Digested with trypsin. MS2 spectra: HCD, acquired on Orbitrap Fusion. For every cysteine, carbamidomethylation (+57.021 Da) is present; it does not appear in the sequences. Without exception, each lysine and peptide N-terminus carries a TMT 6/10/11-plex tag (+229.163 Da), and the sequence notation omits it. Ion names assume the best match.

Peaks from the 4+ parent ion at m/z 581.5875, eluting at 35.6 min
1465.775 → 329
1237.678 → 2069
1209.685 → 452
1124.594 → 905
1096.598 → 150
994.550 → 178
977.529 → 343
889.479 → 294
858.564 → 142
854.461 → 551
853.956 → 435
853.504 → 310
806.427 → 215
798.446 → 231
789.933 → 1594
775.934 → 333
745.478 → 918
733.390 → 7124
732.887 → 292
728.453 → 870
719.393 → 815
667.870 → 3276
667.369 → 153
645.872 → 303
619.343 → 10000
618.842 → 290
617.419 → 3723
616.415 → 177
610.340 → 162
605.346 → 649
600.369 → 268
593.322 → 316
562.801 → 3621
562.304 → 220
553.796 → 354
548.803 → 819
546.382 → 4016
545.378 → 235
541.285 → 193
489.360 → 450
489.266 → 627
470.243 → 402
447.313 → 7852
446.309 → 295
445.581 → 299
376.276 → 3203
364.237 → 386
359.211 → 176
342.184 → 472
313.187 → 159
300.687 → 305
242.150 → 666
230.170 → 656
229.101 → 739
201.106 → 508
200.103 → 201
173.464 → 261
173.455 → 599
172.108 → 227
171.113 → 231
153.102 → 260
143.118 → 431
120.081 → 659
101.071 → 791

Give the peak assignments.
y1 +K at 376.276, y2 +A at 447.313, y3 +V at 546.382, y4 +A at 617.419, y5 +Q at 745.478, y6 +L at 858.564, b3 +RVD at 600.369, b3++ at 300.687, b6 +FET at 977.529, b6++ at 489.266, b7 +F at 1124.594, b7++ at 562.801, b8 +L at 1237.678, b8++ at 619.343, b9++ +P at 667.870, b10 +M at 1465.775, b10++ at 733.390, b11++ +L at 789.933, b12++ +Q at 853.956, b13++ +A at 889.479, y5-NH3 at 728.453, b7-H2O++ at 553.796, b8-H2O++ at 610.340, a7 at 1096.598, a8 at 1209.685, internal AV-CO at 143.118, internal AV at 171.113, internal QA-CO at 172.108, internal QA at 200.103, internal PM-CO at 201.106, internal PM at 229.101, internal LQ at 242.150, internal LQA at 313.187, internal LPM at 342.184, internal PMLQ at 470.243, internal PMLQA at 541.285, Q immonium at 101.071, F immonium at 120.081, intact tag at 230.170, b12++ 13C at 854.461

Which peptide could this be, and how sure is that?
RVDFETFLPMLQAVAK
Estimated confidence: 99%